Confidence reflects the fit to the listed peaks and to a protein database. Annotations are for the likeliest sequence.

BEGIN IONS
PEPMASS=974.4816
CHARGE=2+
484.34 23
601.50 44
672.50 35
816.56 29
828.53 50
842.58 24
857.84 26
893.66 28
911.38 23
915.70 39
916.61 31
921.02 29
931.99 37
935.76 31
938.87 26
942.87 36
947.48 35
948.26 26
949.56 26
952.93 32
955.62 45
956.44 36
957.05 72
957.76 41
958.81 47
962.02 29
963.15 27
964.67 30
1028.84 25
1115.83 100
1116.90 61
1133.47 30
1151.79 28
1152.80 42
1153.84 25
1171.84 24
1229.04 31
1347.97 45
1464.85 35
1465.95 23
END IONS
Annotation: y7 at 601.50, y8 at 672.50, y10 at 828.53, y11 at 915.70, y12 at 1028.84, y13 at 1115.83, y14 at 1229.04, y18++ at 857.84, b13 at 1347.97, b7-NH3 at 816.56, y13 isotope at 1116.90
Suggested sequence: YAQDNQISLSGVAGTGPGGR, 90%
PTMs: none | Calculated mass: 1946.9446 Da | Intensity explained: 34% | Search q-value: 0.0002 | Protein match: Acetyltransferase component of pyruvate dehydrogenase complex (SELMODRAFT_121442, D8RIN1) | Position in protein: 163-182 | Observed mass: 1946.949 Da | Order not fixed by the main ion series: Y1-A2, Q3-Q6, G11-V12, G14-R20

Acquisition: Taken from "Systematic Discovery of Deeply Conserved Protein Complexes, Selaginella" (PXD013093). The sample material stems from Selaginella moellendorffii. Sample conditions: run type: fraction series; material: green tissue; extract: native protein extract, size exclusion chromatography; fraction: SEC fraction 12. Digestion was done with trypsin. The experiment used Orbitrap Fusion Lumos as its mass spectrometer. Fragment masses are of low resolution, good to about 0.5 m/z.